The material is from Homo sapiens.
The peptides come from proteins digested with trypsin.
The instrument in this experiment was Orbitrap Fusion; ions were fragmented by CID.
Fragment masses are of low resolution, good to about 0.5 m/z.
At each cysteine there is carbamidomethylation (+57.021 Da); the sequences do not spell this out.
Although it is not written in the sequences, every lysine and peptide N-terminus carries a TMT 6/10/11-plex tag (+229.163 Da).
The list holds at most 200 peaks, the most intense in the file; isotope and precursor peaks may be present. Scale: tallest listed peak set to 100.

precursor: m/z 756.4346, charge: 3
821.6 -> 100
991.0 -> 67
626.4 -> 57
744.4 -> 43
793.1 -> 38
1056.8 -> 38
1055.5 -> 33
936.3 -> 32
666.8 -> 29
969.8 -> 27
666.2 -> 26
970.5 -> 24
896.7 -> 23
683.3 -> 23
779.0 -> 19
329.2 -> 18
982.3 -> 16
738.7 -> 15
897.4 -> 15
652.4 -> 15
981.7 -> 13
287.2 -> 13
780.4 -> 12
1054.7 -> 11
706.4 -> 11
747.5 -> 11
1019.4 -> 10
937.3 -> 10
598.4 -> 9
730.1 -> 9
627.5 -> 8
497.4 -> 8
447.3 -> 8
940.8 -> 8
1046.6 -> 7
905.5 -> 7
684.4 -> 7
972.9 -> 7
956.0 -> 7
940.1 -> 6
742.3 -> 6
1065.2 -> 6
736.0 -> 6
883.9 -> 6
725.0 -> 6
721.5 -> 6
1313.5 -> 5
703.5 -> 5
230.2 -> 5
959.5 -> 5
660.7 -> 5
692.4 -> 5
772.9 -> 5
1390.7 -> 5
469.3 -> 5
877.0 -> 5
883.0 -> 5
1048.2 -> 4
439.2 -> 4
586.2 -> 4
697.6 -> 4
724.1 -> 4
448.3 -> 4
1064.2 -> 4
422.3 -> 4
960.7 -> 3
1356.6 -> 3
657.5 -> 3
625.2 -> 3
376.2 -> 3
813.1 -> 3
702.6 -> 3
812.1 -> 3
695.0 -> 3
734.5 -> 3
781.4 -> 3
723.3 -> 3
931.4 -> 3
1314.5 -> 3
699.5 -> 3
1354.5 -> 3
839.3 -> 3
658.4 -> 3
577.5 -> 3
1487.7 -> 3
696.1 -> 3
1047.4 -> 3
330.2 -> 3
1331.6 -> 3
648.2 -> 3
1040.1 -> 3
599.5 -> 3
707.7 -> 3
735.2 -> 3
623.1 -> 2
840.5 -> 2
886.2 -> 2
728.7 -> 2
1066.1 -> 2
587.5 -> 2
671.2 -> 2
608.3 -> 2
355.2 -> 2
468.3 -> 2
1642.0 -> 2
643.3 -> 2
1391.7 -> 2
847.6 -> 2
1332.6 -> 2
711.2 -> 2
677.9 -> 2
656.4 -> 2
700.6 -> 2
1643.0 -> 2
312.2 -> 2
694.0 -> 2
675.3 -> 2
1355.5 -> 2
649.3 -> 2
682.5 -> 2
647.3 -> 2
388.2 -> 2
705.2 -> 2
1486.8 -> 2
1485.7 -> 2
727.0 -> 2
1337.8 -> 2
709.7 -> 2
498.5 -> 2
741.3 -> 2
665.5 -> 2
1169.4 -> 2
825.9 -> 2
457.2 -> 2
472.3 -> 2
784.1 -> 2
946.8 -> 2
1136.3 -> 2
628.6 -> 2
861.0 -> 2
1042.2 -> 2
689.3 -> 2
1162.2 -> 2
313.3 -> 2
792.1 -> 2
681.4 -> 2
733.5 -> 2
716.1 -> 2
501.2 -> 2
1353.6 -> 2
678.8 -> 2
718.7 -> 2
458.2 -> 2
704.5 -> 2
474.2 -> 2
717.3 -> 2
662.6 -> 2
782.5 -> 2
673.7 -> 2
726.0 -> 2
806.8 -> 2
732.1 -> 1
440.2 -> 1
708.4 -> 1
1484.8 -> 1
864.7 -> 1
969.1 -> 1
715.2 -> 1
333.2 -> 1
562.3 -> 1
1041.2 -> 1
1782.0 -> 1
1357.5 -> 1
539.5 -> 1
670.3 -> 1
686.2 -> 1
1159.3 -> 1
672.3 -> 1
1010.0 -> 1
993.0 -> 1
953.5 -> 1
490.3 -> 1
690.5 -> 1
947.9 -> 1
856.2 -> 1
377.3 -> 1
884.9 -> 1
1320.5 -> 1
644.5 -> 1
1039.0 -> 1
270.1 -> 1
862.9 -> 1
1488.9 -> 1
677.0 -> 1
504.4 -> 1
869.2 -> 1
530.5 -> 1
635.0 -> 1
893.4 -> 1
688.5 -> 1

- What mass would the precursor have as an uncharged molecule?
  By the relation M = (m/z − 1.00728) × 3, M is 2266.282 Da.

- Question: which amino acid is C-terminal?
  R = arginine.

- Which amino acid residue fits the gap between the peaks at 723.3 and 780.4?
  Observed 57.1, residue mass 57.0, matched to glycine (G).

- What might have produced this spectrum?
  GPLEPGPPKPGVPQEPGR
Certainty: near certain

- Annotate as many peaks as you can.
  329.2: y(3) | 586.2: y(5) | 683.3: y(6) | 839.3: y(8) | 936.3: y(9) | 1390.7: y(11) | 1487.7: y(12) | 744.4: y(12)(2+) | 772.9: y(13)(2+) | 1642.0: y(14) | 821.6: y(14)(2+) | 886.2: y(15)(2+) | 991.0: y(17)(2+) | 287.2: b(1) | 497.4: b(3) | 626.4: b(4) | 723.3: b(5) | 780.4: b(6) | 666.8: b(9)(2+) | 793.1: b(12)(2+) | 905.5: b(14)(2+) | 969.8: b(15)(2+) | 312.2: y(3)-NH3 | 608.3: b(4)-H2O | 896.7: b(14)-H2O(2+) | 598.4: a(4) | 982.3: y(17)-H2O(2+) or y(17)-NH3(2+) | 498.5: b(3) M+1 | 627.5: b(4) M+1 | 684.4: y(6) M+1 | 781.4: b(6) M+1 | 937.3: y(9) M+1 | 1391.7: y(11) M+1 | 1488.9: y(12) M+1 | 1643.0: y(14) M+1

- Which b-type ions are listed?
  b1, b3, b4, b5, b6, b9, b12, b14 and b15.

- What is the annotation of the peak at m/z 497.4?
  Assignment for m/z 497.4: b(3), i.e. the first 3 residues (GPL), charge 1+.

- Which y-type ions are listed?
  y3, y5, y6, y8, y9, y11, y12, y13, y14, y15 and y17.